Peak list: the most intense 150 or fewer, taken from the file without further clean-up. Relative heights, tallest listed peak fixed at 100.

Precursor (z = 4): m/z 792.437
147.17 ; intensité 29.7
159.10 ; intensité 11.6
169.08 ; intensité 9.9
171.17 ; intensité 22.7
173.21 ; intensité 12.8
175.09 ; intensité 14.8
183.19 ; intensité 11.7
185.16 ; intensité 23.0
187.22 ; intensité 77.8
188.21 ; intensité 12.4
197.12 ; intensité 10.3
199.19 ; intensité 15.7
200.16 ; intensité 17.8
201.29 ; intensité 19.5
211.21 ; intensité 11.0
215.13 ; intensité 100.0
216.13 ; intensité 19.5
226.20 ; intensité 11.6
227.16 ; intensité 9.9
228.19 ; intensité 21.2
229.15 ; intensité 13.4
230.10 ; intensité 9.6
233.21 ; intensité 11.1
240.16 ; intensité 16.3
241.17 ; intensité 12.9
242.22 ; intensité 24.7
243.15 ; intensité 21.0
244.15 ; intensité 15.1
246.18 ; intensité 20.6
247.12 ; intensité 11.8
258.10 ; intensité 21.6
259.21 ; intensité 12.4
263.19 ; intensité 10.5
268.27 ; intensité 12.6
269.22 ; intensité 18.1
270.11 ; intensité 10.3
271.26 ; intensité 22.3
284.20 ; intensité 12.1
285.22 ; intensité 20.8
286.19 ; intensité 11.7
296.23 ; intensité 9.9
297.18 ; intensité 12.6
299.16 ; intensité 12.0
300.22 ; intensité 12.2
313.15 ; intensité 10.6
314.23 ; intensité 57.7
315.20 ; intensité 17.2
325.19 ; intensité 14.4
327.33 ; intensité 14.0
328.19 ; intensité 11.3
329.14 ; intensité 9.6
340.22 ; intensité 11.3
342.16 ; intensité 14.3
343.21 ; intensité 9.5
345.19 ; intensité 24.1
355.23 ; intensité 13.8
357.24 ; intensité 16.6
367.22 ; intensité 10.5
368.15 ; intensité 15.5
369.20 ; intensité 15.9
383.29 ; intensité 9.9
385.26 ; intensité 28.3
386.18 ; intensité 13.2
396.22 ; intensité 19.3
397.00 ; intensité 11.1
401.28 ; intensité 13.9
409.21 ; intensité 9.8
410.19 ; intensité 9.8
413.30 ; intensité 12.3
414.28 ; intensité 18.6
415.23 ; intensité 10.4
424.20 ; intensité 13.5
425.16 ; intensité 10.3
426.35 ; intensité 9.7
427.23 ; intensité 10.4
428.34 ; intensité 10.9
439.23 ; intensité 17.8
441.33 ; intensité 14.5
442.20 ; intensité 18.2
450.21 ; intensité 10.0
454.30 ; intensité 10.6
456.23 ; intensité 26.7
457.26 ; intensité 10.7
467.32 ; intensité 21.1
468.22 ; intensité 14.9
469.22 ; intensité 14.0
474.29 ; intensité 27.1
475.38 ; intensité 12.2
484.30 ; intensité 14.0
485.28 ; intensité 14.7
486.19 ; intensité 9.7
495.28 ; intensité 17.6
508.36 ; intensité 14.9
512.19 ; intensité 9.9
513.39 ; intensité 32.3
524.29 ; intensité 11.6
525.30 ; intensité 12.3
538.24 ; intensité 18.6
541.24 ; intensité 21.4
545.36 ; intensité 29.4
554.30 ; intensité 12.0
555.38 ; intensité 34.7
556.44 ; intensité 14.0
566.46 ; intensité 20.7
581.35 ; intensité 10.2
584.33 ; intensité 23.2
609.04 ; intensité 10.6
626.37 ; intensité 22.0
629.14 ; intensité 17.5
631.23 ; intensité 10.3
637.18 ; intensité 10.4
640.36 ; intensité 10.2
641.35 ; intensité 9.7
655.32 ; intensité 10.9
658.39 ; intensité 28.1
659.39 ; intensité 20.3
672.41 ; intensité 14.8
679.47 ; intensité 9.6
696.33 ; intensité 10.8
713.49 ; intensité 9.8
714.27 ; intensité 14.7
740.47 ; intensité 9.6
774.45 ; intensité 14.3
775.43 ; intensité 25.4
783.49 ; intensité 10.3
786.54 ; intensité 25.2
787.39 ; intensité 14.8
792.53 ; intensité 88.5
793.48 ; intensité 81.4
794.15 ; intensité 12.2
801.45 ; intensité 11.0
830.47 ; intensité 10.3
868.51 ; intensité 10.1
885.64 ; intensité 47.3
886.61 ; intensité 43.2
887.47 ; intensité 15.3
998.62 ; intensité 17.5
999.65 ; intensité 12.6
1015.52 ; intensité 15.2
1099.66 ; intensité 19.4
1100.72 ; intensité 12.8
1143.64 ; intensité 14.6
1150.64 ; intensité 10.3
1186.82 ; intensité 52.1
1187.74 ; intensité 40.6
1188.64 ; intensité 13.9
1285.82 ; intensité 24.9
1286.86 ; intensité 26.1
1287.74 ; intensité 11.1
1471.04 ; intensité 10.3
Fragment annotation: 147.17 y1; 246.18 y2; 345.19 y3; 474.29 y4; 545.36 y5; 658.39 y6; 786.54 y7; 885.64 y8; 998.62 y9; 1099.66 y10; 1186.82 y11; 1285.82 y12; 215.13 b2; 314.23 b3; 385.26 b4; 442.20 b5; 513.39 b6; 584.33 b7; 1015.52 b11; 1143.64 b12; 228.19 y2-18; 197.12 b2-18; 296.23 b3-18; 367.22 b4-18; 495.28 b6-18; 187.22 a2; 740.47 b9-18 or b16-18^2; 868.51 b10-18 or y8-17; 787.39 y7 13C; 999.65 y9 13C; 1100.72 y10 13C; 1187.74 y11 13C
Match: TLVAGAASSQEQLAVAAQNAVSTIVQLAEVVK (99%)
Modified residues: none
Elemental formula: C137H236N38O47
Calculated mass: 3165.7245 Da
Share of listed intensity explained: 32%
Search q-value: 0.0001
Taxon: Apis mellifera
Neutral mass: 3165.719 Da

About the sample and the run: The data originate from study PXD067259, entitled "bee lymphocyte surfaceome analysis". The sample comes from Apis mellifera. Conditions of this sample: material: hemocytes; extract: cell-surface tryptic shaving peptides. The protease here was trypsin. The peptide ions were fragmented by HCD; the mass spectrometer was Orbitrap Exploris 240. Fragments were measured at unit resolution, so match them within 0.5 m/z.